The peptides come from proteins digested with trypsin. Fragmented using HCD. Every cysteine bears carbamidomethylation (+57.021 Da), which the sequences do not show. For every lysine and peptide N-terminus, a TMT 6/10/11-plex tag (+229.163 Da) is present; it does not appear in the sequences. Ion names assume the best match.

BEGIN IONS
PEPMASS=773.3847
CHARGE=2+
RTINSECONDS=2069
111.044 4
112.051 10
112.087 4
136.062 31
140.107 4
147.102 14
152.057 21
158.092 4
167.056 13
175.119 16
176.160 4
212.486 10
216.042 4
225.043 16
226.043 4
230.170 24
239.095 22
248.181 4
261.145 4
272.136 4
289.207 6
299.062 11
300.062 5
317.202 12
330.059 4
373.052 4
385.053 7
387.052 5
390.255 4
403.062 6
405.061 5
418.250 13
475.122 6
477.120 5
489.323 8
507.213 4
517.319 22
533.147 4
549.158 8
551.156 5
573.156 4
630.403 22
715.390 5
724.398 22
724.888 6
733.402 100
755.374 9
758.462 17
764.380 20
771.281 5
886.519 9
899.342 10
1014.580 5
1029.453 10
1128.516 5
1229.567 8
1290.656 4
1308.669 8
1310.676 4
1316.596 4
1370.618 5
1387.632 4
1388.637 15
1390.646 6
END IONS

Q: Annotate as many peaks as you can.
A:
175.12 → y1+ +R
1029.45 → y7+
1128.52 → y8+ +V
1229.57 → y9+ +T
317.20 → b1+ +S
418.25 → b2+ +T
517.32 → b3+ +V
630.40 → b4+ +L
758.46 → b5+ +Q
886.52 → b6+ +Q
1014.58 → b7+ +Q
158.09 → y1-NH3+
272.14 → y2-NH3+
771.28 → y5-NH3+
899.34 → y6-NH3+
289.21 → a1+
390.26 → a2+
489.32 → a3+
724.40 → p-H3PO4++
764.38 → p-H2O++
112.09 → immonium R-NH3
216.04 → immonium Y(ph)
230.17 → tag ion

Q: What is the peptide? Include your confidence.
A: {"STVLQQQY(ph)NR": "99%"}

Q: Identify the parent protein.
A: Talin-1 (TLN1, Q9Y490), residues 429 to 438.

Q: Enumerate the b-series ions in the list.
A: b1, b2, b3, b4, b5, b6 and b7.

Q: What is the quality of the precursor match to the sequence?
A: Error -0.2 ppm vs. calculated m/z 773.3848.

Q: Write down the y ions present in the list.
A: y1, y7, y8 and y9.